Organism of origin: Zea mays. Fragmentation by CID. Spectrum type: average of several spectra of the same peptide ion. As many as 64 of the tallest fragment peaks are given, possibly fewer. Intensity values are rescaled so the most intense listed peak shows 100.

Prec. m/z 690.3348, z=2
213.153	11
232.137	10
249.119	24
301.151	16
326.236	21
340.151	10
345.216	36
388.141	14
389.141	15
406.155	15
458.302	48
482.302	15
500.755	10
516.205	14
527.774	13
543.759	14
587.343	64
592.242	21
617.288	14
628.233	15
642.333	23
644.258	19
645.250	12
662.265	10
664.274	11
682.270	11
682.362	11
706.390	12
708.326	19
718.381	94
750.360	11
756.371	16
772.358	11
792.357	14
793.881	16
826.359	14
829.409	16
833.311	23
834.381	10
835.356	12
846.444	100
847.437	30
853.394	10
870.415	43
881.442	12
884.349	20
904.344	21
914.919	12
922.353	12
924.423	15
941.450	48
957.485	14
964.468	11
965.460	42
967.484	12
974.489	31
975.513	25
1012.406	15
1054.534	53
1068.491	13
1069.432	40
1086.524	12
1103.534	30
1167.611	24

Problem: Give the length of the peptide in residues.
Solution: 11 residues.

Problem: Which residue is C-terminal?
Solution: Arginine, written R.

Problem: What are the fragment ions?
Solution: 232.14 [y2], 345.22 [y3], 458.30 [y4], 587.34 [y5], 718.38 [y6], 846.44 [y7], 974.49 [y8], 1103.53 [y9], 406.16 [b3], 662.27 [b5], 922.35 [b7], 829.41 [y7-NH3], 543.76 [y9-NH3++], 617.29 [y10-NH3++], 388.14 [b3-H2O], 516.21 [b4-H2O], 644.26 [b5-H2O], 904.34 [b7-H2O], 249.12 [a2], 389.14 [int(QME)], 645.25 [b5-H2O M+1], 847.44 [y7 M+1]

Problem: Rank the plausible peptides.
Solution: EFEQQMELIGR, very strong